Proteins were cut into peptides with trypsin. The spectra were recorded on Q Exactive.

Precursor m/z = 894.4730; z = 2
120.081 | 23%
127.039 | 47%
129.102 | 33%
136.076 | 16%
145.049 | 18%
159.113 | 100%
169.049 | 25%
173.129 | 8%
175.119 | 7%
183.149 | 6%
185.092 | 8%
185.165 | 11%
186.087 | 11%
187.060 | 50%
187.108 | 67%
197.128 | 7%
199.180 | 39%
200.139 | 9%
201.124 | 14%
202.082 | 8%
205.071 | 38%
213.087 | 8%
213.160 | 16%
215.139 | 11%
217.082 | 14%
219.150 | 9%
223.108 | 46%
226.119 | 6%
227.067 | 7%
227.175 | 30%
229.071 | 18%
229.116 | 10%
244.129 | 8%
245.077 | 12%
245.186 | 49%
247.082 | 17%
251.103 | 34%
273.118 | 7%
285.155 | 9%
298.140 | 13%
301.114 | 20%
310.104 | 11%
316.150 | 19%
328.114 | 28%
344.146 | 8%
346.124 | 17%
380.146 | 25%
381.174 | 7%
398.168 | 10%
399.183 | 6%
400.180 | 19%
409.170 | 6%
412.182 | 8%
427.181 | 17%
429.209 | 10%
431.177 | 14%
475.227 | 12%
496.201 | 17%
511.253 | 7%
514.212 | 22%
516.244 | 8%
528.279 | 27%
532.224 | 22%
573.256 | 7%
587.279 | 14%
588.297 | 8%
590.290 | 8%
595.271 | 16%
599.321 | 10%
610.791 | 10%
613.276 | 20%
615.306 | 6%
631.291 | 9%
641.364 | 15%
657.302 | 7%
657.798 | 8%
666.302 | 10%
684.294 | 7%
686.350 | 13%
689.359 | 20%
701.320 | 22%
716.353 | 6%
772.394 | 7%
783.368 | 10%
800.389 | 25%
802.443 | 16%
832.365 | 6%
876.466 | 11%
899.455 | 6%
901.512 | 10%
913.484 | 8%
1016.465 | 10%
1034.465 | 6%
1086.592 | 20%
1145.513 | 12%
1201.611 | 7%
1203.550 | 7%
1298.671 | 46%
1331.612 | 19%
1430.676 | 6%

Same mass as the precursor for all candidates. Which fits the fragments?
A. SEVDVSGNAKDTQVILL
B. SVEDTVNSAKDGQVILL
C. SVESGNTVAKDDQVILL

B

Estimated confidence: 0.99
Labelled peaks: a_2 = 159.113; b_2 = 187.108; y_2 = 245.186; y_2-18 = 227.175; internal EDT-18 = 328.114; b_5-18 = 514.212; b_5 = 532.224; b_6-18 = 613.276; internal DGQ = 301.114; b_13 = 1331.612; internal DGQV = 400.180; b_3 = 316.150; internal EDT = 346.124; b_4 = 431.177; b_3-18 = 298.140; internal KDGQ = 429.209; b_13^2+ = 666.302; internal GQV = 285.155; b_6 = 631.291; b_13-17^2+ = 657.798; internal VED = 344.146; internal NSA = 273.118; b_12 = 1203.550; b_13-18^2+ = 657.302; b_8 = 832.365; b_14 = 1430.676